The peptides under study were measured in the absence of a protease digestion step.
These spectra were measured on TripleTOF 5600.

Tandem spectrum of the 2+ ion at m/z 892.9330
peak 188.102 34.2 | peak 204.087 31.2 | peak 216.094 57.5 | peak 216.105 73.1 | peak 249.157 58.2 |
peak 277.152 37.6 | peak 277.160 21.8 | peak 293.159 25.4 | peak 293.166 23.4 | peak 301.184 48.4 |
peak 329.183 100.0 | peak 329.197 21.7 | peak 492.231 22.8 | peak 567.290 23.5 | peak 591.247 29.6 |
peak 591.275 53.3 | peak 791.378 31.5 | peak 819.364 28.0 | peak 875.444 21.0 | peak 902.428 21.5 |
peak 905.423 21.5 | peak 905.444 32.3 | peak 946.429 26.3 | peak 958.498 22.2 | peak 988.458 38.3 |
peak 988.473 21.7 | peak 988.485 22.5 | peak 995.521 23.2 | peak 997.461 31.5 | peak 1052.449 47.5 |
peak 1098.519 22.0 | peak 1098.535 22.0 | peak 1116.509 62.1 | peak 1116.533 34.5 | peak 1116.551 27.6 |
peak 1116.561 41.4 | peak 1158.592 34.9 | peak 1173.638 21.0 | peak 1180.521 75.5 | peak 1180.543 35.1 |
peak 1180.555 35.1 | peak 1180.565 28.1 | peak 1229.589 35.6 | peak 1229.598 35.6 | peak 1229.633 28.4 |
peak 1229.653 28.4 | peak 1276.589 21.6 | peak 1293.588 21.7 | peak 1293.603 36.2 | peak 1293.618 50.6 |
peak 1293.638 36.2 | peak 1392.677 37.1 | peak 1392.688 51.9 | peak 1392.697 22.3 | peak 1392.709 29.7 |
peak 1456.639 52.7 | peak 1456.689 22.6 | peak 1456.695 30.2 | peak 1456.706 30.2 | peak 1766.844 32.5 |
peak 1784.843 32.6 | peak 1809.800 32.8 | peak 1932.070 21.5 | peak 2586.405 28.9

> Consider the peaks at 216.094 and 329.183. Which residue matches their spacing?
Delta = 113.089; match: leucine or isoleucine (L/I) (residue mass 113.084).

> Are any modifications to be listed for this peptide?
Yes (oxidation on M7).

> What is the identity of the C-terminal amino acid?
T, that is, threonine.

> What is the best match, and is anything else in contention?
{"NTLYLQM[+15.9949]NSLRAEDT": "98%"}

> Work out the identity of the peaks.
591.275 (y5+), 791.378 (y7+), 905.423 (y8+), 1052.449 (y9+), 1180.521 (y10+), 1293.603 (y11+), 1456.689 (y12+), 216.094 (b2+), 329.183 (b3+), 988.458 (y9-CH4SO+), 1229.598 (y11-CH4SO+), 1276.589 (y11-NH3+), 188.102 (a2+), 301.184 (a3+), 1784.843 (precursor+)